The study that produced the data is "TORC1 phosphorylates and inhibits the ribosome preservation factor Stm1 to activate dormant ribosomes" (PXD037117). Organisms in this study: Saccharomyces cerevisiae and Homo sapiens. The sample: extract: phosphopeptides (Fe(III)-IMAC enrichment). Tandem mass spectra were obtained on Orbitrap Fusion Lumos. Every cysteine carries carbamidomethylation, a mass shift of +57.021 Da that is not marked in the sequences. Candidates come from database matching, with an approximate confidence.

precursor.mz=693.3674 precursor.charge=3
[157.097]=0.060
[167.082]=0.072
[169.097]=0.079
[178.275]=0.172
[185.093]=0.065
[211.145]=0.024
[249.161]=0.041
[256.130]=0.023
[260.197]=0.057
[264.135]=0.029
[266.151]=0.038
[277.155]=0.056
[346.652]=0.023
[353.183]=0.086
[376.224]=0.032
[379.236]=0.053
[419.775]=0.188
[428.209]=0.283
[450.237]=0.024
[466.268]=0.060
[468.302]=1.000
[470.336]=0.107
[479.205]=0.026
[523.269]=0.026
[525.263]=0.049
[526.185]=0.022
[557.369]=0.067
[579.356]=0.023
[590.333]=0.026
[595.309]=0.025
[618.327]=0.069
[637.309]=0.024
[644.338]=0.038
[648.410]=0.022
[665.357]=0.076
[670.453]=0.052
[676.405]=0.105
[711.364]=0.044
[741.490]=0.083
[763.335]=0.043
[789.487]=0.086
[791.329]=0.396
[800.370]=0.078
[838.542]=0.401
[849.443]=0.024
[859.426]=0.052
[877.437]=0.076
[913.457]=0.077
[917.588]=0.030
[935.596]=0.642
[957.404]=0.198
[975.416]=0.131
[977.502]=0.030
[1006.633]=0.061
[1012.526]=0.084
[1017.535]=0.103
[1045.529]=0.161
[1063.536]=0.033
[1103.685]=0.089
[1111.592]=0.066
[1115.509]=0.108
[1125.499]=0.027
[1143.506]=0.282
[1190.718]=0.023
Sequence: RMAS[Phospho]PPAPSPAPPAISPIIK - secure
PTMs: phosphorylation on S4; Formula: C91H153N24O27PS; Precursor neutral mass: 2077.080 Da
Fragment annotation:
[157.097]=0.060 [int PS-CO]
[167.082]=0.072 [int PS-H2O]
[169.097]=0.079 [int PA]
[178.275]=0.172 [?]
[185.093]=0.065 [int PS]
[211.145]=0.024 [int PI]
[249.161]=0.041 [?]
[256.130]=0.023 [int APS]
[260.197]=0.057 [y2]
[264.135]=0.029 [?]
[266.151]=0.038 [int PPA]
[277.155]=0.056 [?]
[346.652]=0.023 [?]
[353.183]=0.086 [int PAPS]
[376.224]=0.032 [?]
[379.236]=0.053 [int PPAI]
[419.775]=0.188 [y8(2+)]
[428.209]=0.283 [b4-H3PO4]
[450.237]=0.024 [int PPAPS]
[466.268]=0.060 [int PPAIS]
[468.302]=1.000 [y9(2+)]
[470.336]=0.107 [y4]
[479.205]=0.026 [b9-H2O(2+)]
[523.269]=0.026 [b11-H3PO4(2+)]
[525.263]=0.049 [b5-H3PO4]
[526.185]=0.022 [b4]
[557.369]=0.067 [y5]
[579.356]=0.023 [int PAISPI]
[590.333]=0.026 [?]
[595.309]=0.025 [?]
[618.327]=0.069 [?]
[637.309]=0.024 [?]
[644.338]=0.038 [?]
[648.410]=0.022 [?]
[665.357]=0.076 [?]
[670.453]=0.052 [y6]
[676.405]=0.105 [?]
[711.364]=0.044 [?]
[741.490]=0.083 [y7]
[763.335]=0.043 [a7]
[789.487]=0.086 [?]
[791.329]=0.396 [b7]
[800.370]=0.078 [?]
[838.542]=0.401 [y8]
[849.443]=0.024 [?]
[859.426]=0.052 [?]
[877.437]=0.076 [b9-H3PO4]
[913.457]=0.077 [?]
[917.588]=0.030 [y9-H2O]
[935.596]=0.642 [y9]
[957.404]=0.198 [b9-H2O]
[975.416]=0.131 [b9]
[977.502]=0.030 [?]
[1006.633]=0.061 [y10]
[1012.526]=0.084 [?]
[1017.535]=0.103 [?]
[1045.529]=0.161 [b11-H3PO4]
[1063.536]=0.033 [?]
[1103.685]=0.089 [y11]
[1111.592]=0.066 [?]
[1115.509]=0.108 [a11]
[1125.499]=0.027 [b11-H2O]
[1143.506]=0.282 [b11]
[1190.718]=0.023 [y12]